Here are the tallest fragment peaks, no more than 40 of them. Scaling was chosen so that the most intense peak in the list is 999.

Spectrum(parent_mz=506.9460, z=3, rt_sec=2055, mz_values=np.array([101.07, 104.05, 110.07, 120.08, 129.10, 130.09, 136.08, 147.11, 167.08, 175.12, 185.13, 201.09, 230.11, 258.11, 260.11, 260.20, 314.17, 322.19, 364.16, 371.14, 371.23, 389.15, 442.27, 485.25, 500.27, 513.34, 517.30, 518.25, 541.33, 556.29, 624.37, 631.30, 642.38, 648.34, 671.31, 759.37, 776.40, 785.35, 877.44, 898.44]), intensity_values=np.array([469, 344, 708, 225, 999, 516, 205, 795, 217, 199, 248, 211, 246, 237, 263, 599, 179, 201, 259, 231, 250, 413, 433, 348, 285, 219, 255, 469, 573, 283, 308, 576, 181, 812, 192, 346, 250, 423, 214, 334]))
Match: KLAEVTTQMQEIK (99%)
Intensity explained: 68%
Bond coverage: 8 of 12
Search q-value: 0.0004
Precursor neutral mass: 1517.816 Da
Order taken from the database: K1-E4, Q10-E11
Matched peaks: 129.10 y1-H2O, 648.34 y5, 147.11 y1, 260.20 y2, 541.33 b5, 130.09 y1-NH3, 101.07 imm. Q, 442.27 b4, 389.15 MQE internal, 759.37 y6-NH3, 104.05 imm. M, 624.37 b6-H2O, 500.27 y4-NH3, 260.11 QM internal, 517.30 y4, 776.40 y6, 371.23 y3-H2O, 185.13 LA internal, 230.11 TQ internal, 258.11 QE internal, 371.14 MQE-H2O internal, 513.34 a5, 877.44 y7, 201.09 AE internal, 642.38 b6, 314.17 LAE internal

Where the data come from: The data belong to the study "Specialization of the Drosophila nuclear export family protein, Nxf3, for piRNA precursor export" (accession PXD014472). Sample origin: Drosophila melanogaster. The study asks how piRNA precursors from dual-strand clusters in Drosophila ovaries are exported from the nucleus, and identifies Bootlegger and Nxf3 as required factors. Nxf3 was immunoprecipitated from wild-type ovaries and its co-purifying proteins were identified by mass spectrometry. The sample: strain: w1118; material: ovary; genotype: wild type (control); time: 3-5 days old; treatment: Nxf3 immunoprecipitation; extract: anti-Nxf3 immunoprecipitate, on-bead trypsin digest. Proteins were cut into peptides with trypsin. The mass spectrometer used was Q Exactive HF, with HCD as the fragmentation method.